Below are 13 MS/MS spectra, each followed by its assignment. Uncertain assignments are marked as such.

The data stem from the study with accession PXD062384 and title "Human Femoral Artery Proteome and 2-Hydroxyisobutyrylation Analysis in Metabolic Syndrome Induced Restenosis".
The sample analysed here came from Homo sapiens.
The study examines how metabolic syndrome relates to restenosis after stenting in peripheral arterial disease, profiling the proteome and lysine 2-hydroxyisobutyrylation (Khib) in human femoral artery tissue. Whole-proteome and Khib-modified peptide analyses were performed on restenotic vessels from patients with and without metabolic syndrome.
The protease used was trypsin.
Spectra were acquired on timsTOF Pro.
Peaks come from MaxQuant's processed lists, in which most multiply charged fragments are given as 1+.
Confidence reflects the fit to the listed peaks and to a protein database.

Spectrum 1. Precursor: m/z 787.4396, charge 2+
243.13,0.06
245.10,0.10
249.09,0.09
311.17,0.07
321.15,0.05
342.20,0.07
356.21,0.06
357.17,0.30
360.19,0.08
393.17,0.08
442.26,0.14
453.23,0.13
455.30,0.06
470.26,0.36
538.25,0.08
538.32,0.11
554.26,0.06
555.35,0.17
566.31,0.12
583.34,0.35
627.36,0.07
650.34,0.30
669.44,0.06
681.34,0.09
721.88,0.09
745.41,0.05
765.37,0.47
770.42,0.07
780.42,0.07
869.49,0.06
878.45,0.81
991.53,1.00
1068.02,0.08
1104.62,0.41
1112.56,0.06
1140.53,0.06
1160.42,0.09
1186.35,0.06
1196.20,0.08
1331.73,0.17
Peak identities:
- y5, 650.34
- y6 +D, 765.37
- y7 +L, 878.45
- y8 +L, 991.53
- y9 +L, 1104.62
- y11 +NL, 1331.73
- b2 +LE, 243.13
- b3 +N, 357.17
- b4 +L, 470.26
- b5 +L, 583.34
- y12-H2O²⁺, 721.88
- b4-NH3, 453.23
- b5-NH3, 566.31
- a5, 555.35
- internal LLD, 342.20
Assignment: LENLLLLDLQHN[Ammonia-loss]R
Confidence: tentative, 50%
Runners-up: LENLLLLDLQ[Ammonia-loss]HNR [speculative, 20%]
The doubt is over which residue is modified.
Observed mass: 1572.865 Da

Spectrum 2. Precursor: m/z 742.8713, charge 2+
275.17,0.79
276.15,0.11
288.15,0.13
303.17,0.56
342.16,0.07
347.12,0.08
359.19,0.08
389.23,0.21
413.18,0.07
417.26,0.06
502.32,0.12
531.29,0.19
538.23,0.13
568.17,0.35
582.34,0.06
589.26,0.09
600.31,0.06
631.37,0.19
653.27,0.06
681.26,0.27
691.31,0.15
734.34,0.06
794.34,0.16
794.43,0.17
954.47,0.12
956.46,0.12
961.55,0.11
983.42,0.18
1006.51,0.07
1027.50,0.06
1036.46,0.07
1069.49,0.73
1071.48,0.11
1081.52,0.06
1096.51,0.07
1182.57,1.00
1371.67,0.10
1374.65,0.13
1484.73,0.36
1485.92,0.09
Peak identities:
- y2 +EK, 276.15
- y4 +II, 502.32
- y5 +E, 631.37
- y6 +Y, 794.43
- y7 +C[Carbamidomethyl], 954.47
- y8 +D, 1069.49
- y9 +I, 1182.57
- b2 +[Delta:H(2)C(2)]-IY, 303.17
- b4 +ID, 531.29
- b5 +C[Carbamidomethyl], 691.31
- b7 +YE, 983.42
- b8 +I, 1096.51
- a2, 275.17
Assignment: [Delta:H(2)C(2)]-IYIDC[Carbamidomethyl]YEIIEK
Confidence: good, 85%
Source protein: Collagen alpha-1(XII) chain (COL12A1, Q99715); Observed mass: 1483.728 Da

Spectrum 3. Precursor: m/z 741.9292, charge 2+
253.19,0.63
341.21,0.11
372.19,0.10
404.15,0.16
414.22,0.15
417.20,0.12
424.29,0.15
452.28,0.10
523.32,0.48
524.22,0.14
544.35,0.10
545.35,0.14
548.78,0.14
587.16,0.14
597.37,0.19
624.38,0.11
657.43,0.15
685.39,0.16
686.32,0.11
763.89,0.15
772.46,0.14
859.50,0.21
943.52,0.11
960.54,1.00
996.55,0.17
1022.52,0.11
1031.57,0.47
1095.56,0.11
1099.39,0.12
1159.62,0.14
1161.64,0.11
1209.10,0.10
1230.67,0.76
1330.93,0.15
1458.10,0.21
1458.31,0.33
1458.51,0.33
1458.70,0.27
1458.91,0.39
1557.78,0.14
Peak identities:
- y5, 544.35
- y6 +L, 657.43
- y7 +D, 772.46
- y8 +S, 859.50
- y9 +T, 960.54
- y10 +A, 1031.57
- y11 +Q, 1159.62
- y12 +A, 1230.67
- b2 +[Delta:H(2)C(2)]-IL, 253.19
- b4 +AQ, 452.28
- b5 +A, 523.32
- b6 +T, 624.38
- y9-NH3, 943.52
- internal AQAT, 372.19
- internal TSDL, 417.20
Assignment: [Delta:H(2)C(2)]-ILAQATSDLVNAIK
Confidence: fair, 70%
Observed mass: 1481.844 Da

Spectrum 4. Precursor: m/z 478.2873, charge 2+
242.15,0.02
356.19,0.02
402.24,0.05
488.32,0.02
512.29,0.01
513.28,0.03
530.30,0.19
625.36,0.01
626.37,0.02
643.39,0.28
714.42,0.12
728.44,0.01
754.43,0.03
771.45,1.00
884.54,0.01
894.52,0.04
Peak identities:
- y3 +NIR, 402.24
- y4 +Q, 530.30
- y5 +L, 643.39
- y6 +A, 714.42
- y7 +G, 771.45
- y8 +L, 884.54
- b3 +ALG, 242.15
- y4-H2O, 512.29
- y4-NH3, 513.28
- y5-NH3, 626.37
- y7-NH3, 754.43
- internal LQN, 356.19
Assignment: ALGALQNIR
Confidence: firm, 99%
Elemental formula: C41H74N14O12; Source protein: Collagen alpha-1(XII) chain (COL12A1, Q99715); Observed mass: 954.560 Da

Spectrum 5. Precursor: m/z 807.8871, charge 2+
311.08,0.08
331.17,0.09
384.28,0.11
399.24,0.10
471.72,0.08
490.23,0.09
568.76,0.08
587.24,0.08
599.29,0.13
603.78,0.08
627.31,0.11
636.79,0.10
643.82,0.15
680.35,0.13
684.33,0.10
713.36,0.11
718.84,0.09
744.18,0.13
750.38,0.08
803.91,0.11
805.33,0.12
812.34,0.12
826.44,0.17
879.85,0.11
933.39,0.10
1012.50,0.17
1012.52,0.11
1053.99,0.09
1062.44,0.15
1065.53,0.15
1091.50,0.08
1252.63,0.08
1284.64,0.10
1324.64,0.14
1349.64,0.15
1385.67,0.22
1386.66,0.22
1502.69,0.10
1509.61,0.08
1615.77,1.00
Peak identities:
- y3 +TPN, 331.17
- b7, 713.36
- b8 +L, 826.44
- b10 +GE, 1012.50
- b13²⁺ +AGG, 599.29
- b14 +S, 1284.64
- b15 +T, 1385.67
- b11-H2O, 1065.53
- b15-H2O²⁺, 684.33
Assignment: ALRDGAELGEAGGSTPN
Confidence: good, 85%
Elemental formula: C65H107N21O27; Source protein: Mas-related G-protein coupled receptor member F (MRGPRF, Q96AM1); Observed mass: 1613.760 Da

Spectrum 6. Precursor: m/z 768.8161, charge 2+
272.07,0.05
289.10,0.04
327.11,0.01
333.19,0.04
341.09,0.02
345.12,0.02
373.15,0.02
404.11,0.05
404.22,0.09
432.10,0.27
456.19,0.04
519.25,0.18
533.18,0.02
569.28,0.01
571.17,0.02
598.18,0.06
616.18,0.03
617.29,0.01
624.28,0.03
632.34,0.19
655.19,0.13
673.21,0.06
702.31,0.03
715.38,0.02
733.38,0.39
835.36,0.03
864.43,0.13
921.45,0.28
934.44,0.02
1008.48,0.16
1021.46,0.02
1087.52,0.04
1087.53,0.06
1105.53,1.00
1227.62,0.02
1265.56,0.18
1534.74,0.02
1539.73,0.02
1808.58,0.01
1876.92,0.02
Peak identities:
- y3 +TGR, 333.19
- y4 +A, 404.22
- y5 +D, 519.25
- y6 +L, 632.34
- y7 +T, 733.38
- y8 +M, 864.43
- y9 +G, 921.45
- y10 +S, 1008.48
- y11 +P, 1105.53
- y12 +C[Carbamidomethyl], 1265.56
- b2 +C[Carbamidomethyl]Q[Ammonia-loss], 272.07
- b3 +C[Carbamidomethyl], 432.10
- b5 +PS, 616.18
- b6 +G, 673.21
- y7-H2O, 715.38
- y11-H2O, 1087.52
- y12-H2O²⁺, 624.28
- b5-H2O, 598.18
- b6-H2O, 655.19
- a3, 404.11
- internal C[Carbamidomethyl]PS-H2O, 327.11
- internal C[Carbamidomethyl]PS, 345.12
- internal PSGM, 373.15
Assignment: C[Carbamidomethyl]Q[Ammonia-loss]C[Carbamidomethyl]PSGMTLDATGR
Confidence: good, 90%
Elemental formula: C59H97N19O23S3; Source protein: Fibrillin-1 (FBN1, P35555); Observed mass: 1535.618 Da

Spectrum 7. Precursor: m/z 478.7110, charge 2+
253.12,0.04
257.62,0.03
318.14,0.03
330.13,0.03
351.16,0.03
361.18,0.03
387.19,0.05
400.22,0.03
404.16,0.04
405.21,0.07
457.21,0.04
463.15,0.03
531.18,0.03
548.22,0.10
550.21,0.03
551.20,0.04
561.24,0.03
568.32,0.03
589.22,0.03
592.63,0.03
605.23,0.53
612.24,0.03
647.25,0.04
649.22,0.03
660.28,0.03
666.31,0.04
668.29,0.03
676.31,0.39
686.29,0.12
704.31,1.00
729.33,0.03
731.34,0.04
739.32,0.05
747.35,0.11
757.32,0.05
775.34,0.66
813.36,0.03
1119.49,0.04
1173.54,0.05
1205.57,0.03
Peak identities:
- y2 +AY, 253.12
- b5, 548.22
- b6 +G, 605.23
- b7 +V, 704.31
- b8 +A, 775.34
- b5-NH3, 531.18
- b7-H2O, 686.29
- b8-H2O, 757.32
- a7, 676.31
- a8, 747.35
- internal SC[Carbamidomethyl]GV, 404.16
Assignment: KDGSC[Carbamidomethyl]GVAY
Confidence: good, 95%
Elemental formula: C39H61N11O15S; Source protein: Filamin-A (FLNA, P21333); Observed mass: 955.407 Da

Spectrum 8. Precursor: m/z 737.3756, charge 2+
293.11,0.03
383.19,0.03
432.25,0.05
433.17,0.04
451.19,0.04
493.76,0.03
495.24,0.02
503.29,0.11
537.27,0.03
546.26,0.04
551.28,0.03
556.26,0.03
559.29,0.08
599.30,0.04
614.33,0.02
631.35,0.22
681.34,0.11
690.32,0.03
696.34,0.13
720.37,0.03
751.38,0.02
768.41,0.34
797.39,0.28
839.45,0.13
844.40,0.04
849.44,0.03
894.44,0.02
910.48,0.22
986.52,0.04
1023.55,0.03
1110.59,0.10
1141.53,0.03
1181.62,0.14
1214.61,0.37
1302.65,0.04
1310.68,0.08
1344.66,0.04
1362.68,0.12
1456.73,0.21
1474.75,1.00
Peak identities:
- y5, 559.29
- y6 +H, 696.34
- y7 +T, 797.39
- y8 +L, 910.48
- y9 +I, 1023.55
- y10 +S, 1110.59
- y11 +A, 1181.62
- y12 +E, 1310.68
- b2 +YE, 293.11
- b4 +AS, 451.19
- b4-H2O, 433.17
- b5-H2O, 546.26
Assignment: YEASILTHD[Dehydrated]SSIR
Confidence: tentative, 45%
Runners-up: YEASILTHDSS[Dehydrated]IR [speculative, 20%]; YEASILTHDS[Dehydrated]SIR [speculative, 20%]
The doubt is over which residue is modified.
Source protein: Fibrinogen gamma chain (FGG, P02679); Observed mass: 1472.737 Da

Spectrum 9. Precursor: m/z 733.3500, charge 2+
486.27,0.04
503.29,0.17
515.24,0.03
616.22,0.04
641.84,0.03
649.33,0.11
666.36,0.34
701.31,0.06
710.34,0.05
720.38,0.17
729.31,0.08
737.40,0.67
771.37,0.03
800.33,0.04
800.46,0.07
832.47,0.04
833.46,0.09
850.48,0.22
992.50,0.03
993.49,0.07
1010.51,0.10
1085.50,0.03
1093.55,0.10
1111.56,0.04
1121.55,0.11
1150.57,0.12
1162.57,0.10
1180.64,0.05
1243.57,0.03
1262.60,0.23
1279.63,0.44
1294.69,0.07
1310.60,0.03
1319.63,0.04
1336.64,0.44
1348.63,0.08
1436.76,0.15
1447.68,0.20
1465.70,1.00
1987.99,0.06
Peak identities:
- y4, 503.29
- y5 +Y, 666.36
- y6 +A, 737.40
- y7 +I, 850.48
- y8 +C[Carbamidomethyl], 1010.51
- y9 +T[Dehydrated], 1093.55
- y10 +W, 1279.63
- b5, 616.22
- b6 +I, 729.31
- b7 +A, 800.33
- y4-NH3, 486.27
- y5-NH3, 649.33
- y7-H2O, 832.47
- y8-H2O, 992.50
- y8-NH3, 993.49
- y10-NH3, 1262.60
- a6, 701.31
Assignment: GEWT[Dehydrated]C[Carbamidomethyl]IAYSQLR
Confidence: fair, 75%
Runners-up: GE[Dehydrated]WTC[Carbamidomethyl]IAYSQLR [speculative, 5%]
The doubt is over which residue is modified.
Observed mass: 1464.685 Da

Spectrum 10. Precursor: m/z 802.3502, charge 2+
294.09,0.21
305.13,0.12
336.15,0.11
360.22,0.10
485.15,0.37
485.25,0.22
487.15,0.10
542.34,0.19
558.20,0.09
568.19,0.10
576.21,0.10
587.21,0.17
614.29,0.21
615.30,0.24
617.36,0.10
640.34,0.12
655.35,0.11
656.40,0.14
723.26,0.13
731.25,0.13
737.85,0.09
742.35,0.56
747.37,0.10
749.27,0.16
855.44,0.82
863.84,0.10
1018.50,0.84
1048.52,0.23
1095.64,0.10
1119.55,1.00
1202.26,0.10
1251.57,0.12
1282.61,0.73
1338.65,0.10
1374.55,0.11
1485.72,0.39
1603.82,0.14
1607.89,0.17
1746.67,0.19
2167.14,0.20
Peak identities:
- y3 +FYR, 485.25
- y4 +E, 614.29
- y5 +Q, 742.35
- y6 +I, 855.44
- y7 +Y, 1018.50
- y8 +T, 1119.55
- y9 +Y, 1282.61
- b3 +C[Cysteinyl]VY, 485.15
- b5 +TY, 749.27
- b4-H2O, 568.19
Assignment: C[Cysteinyl]VYTYIQEFYR
Confidence: good, 85%
Elemental formula: C73H102N16O21S2; Source protein: Isoform B2 of Smoothelin (SMTN, P53814-5); Observed mass: 1602.686 Da

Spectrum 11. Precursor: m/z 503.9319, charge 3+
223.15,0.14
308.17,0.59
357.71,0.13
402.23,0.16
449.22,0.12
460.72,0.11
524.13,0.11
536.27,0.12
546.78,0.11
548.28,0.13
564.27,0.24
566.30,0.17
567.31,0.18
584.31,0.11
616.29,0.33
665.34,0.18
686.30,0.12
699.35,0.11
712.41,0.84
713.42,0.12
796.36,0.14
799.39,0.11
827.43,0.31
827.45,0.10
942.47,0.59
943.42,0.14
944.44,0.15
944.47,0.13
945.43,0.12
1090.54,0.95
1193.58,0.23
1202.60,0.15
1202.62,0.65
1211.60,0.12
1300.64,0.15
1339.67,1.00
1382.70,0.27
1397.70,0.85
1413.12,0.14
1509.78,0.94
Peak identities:
- y4, 402.23
- y7 +GPR, 712.41
- y8 +D, 827.43
- y9 +D, 942.47
- y11 +IF, 1202.62
- y12 +H, 1339.67
- b3 +LGH, 308.17
- y10-H2O²⁺, 536.27
- b6-H2O, 665.34
- b10-H2O, 1090.54
- p, 1509.78
Assignment: LGHIFDDGPRPTGK
Confidence: good, 90%
Elemental formula: C67H104N20O20; Source protein: Methionine-R-sulfoxide reductase B3 (MSRB3, Q8IXL7); Observed mass: 1508.774 Da

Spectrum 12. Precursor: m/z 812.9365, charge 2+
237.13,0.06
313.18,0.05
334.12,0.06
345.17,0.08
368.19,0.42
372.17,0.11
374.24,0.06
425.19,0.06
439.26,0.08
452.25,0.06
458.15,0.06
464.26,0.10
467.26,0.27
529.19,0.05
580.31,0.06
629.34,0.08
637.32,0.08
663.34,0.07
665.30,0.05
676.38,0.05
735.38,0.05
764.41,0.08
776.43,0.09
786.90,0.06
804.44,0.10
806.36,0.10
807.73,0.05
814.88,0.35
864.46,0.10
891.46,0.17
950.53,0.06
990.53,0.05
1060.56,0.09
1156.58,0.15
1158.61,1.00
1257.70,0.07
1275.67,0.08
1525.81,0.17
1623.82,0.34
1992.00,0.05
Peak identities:
- y7, 663.34
- y8 +I, 776.43
- y9 +D, 891.46
- y10 +V, 990.53
- y12 +PA, 1158.61
- y13 +V, 1257.70
- y13²⁺, 629.34
- b4, 368.19
- b5 +V, 467.26
- p-NH3²⁺, 804.44
Assignment: [Delta:H(2)C(2)]-GGVQVPAVDISSSLGGR
Confidence: tentative, 40%
Observed mass: 1623.858 Da

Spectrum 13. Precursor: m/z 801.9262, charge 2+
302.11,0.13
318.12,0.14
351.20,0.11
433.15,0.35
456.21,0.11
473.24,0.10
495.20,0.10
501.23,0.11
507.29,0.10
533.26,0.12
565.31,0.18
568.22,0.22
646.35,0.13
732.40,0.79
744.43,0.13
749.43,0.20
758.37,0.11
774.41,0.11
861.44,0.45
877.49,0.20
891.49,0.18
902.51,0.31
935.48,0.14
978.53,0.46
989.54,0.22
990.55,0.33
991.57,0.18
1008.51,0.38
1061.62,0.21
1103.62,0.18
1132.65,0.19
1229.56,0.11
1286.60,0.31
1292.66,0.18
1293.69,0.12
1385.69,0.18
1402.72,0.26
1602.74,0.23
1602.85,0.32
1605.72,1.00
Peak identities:
- y3 +FGK, 351.20
- y5 +GV, 507.29
- y7 +PQ, 732.40
- y9 +GL, 902.51
- y10 +S, 989.54
- y14, 1402.72
- b5, 501.23
- b8 +LSG, 758.37
- y14-NH3, 1385.69
- a5, 473.24
- p, 1602.85
Assignment: LSNN[Deamidated]ALSGLPQGVFGK
Confidence: tentative, 60%
Runners-up: LSN[Deamidated]NALSGLPQGVFGK [speculative, 35%]
The doubt is over which residue is modified.
Source protein: Carboxypeptidase N subunit 2 (CPN2, P22792); Observed mass: 1601.838 Da